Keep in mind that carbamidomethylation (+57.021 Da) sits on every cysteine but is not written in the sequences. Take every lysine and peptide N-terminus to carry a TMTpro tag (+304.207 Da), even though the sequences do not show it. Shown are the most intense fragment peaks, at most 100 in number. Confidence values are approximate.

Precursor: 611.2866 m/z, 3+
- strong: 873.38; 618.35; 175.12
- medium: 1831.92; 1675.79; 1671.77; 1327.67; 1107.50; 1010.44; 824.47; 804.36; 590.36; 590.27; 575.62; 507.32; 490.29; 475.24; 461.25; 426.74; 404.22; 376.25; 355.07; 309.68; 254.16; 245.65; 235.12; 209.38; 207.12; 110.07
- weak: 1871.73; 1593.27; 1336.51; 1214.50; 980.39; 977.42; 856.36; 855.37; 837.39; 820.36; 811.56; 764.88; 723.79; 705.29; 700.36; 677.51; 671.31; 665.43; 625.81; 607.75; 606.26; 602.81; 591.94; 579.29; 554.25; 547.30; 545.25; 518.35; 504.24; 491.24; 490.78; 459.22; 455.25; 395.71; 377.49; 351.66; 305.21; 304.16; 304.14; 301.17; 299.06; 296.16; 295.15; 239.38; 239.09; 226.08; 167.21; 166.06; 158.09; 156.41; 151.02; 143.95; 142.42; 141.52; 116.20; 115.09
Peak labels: no ion series assigned
Best hit: unidentified

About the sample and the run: The analysed material came from Python bivittatus. enzyme=trypsin. Instrument for these spectra: Q Exactive HF-X. Charge deconvolution was applied to those fragments whose charge was readable.